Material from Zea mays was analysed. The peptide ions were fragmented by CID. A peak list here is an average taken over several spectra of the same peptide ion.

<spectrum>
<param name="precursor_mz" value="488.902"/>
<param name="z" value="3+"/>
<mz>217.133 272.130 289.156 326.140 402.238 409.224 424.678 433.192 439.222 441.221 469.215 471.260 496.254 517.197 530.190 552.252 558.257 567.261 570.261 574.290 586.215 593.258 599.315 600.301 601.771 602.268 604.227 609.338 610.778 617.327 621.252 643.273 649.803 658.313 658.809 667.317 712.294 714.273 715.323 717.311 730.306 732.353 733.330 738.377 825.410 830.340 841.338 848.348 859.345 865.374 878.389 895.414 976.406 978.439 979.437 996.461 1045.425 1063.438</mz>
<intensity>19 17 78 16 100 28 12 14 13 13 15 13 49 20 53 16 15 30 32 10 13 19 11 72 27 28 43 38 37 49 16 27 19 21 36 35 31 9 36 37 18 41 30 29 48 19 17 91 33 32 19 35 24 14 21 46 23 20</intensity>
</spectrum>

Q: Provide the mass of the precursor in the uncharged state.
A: 1463.684 Da, which is the difference m/z − 1.00728 multiplied by 3.

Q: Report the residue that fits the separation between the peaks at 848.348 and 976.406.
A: Observed 128.058, residue mass 128.059, matched to glutamine (Q).

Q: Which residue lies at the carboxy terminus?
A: Arginine, i.e. R.

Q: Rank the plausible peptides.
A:
* MLSHTYDQSLGGR 99%

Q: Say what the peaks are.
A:
a2: 217.133
y3-NH3: 272.130
y3: 289.156
int(SHT): 326.140
y4: 402.238
b7 2+: 424.678
int(LSHT): 439.222
a4: 441.221
b4: 469.215
y5-H2O: 471.260
int(HTYD): 517.197
b5-H2O: 552.252
y10-H2O 2+: 558.257
y10 2+: 567.261
b5: 570.261
y6-H2O: 599.315
y6-NH3: 600.301
y11-H2O 2+: 601.771
y11-NH3 2+: 602.268
y11 2+: 610.778
y6: 617.327
y12-H2O 2+: 658.313
y12-NH3 2+: 658.809
y12 2+: 667.317
y7: 732.353
b6: 733.330
b7-H2O: 830.340
b7: 848.348
y8-NH3: 878.389
y8: 895.414
b8: 976.406
y9-H2O: 978.439
y9-NH3: 979.437
y9: 996.461
b9-H2O: 1045.425
b9: 1063.438

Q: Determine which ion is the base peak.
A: That peak, m/z 402.238, is y4: the last 4 residues (LGGR), charge 1+.

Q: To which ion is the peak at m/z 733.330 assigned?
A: That's b6 at m/z 733.330, in other words the first 6 residues (MLSHTY), charge 1+.

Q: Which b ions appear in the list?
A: b4, b5, b6, b7, b8 and b9.